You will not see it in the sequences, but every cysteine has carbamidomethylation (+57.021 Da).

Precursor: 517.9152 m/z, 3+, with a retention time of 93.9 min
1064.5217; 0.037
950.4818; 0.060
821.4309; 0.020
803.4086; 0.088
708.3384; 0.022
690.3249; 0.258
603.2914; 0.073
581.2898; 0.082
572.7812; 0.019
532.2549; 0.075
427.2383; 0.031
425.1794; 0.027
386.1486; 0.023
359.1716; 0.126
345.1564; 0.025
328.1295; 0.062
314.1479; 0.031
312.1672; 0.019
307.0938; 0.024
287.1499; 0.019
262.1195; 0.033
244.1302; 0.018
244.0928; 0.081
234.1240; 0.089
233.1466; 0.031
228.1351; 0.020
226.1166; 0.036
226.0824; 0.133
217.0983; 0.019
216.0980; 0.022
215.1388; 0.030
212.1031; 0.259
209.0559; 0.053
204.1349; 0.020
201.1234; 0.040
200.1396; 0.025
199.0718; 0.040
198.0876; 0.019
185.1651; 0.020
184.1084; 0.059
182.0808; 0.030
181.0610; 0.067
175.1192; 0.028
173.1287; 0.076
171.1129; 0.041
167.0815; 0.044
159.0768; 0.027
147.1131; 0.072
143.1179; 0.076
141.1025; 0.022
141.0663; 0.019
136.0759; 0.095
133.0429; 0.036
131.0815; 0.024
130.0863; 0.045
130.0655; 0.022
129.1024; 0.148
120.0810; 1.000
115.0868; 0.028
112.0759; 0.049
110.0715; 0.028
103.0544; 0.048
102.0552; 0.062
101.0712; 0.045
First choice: no peptide assigned
Observed mass: 1550.724 Da

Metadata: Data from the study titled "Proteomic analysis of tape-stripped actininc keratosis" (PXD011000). organism=Homo sapiens. Experimental condition: material: skin stratum corneum (tape strip); clinical group: actinic keratosis lesion. The digestion used trypsin. Instrument and fragmentation method: Q Exactive, HCD.